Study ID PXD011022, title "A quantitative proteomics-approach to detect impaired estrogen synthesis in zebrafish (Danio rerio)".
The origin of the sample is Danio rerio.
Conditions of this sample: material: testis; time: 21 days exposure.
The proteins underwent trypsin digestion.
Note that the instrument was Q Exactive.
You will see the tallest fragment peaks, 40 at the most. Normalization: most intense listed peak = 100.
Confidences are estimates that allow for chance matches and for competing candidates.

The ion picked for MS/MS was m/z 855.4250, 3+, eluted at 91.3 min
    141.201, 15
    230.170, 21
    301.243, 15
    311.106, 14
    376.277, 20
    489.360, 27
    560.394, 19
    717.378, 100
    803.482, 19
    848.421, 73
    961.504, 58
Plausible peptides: {"(+229.16)-VLC(+57.02)DMIPC(+57.02)GEEEVDQAIK(+229.16)": "90%"}
Mods: a TMT 6/10/11-plex tag on the N-terminus, carbamidomethylation on C3, carbamidomethylation on C8 and a TMT 6/10/11-plex tag on K18; Calculated monoisotopic mass: 2563.2738 Da; Matched intensity: 93%; Bonds covered: 7 of 17; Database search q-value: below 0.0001; Neutral mass: 2563.253 Da
Assignments: cleaved tag = 230.17, a1 = 301.24, y1 = 376.28, y2 = 489.36, y3 = 560.39, b4 = 717.38, y5 = 803.48, b5 = 848.42, b6 = 961.50